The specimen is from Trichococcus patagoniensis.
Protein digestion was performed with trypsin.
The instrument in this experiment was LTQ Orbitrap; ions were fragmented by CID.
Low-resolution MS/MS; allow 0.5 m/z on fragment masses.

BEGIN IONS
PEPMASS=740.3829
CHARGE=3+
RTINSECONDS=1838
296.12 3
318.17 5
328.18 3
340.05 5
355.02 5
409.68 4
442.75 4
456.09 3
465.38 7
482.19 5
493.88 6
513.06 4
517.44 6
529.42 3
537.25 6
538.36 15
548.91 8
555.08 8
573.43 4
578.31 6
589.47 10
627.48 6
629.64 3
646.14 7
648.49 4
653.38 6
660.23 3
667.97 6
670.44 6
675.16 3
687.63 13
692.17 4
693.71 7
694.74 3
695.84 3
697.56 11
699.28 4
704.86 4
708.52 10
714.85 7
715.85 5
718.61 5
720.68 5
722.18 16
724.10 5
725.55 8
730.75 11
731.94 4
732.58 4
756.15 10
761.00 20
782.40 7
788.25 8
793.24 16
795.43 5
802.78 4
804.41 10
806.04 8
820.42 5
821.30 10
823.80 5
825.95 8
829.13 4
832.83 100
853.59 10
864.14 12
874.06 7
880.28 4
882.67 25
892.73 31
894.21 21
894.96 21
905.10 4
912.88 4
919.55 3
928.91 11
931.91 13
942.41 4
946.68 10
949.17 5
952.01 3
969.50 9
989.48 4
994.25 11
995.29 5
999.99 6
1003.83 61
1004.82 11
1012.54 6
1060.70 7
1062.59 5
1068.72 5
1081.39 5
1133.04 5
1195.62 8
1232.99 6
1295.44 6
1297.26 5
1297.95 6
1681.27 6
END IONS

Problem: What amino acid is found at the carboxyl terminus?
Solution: R (arginine).

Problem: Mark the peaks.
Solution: y11 2+ = 653.38, y13 2+ = 732.58, y14 2+ = 761.00, y15 2+ = 804.41, y16 2+ = 832.83, y17 2+ = 882.67, y18 2+ = 946.68, y19 2+ = 1003.83, y20 2+ = 1060.70, b3 = 328.18, b7 = 699.28, b8 = 756.15, b5-NH3 = 538.36

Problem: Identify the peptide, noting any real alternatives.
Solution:
1) VIDQVGSGSAANWSLKNYGPR | 99%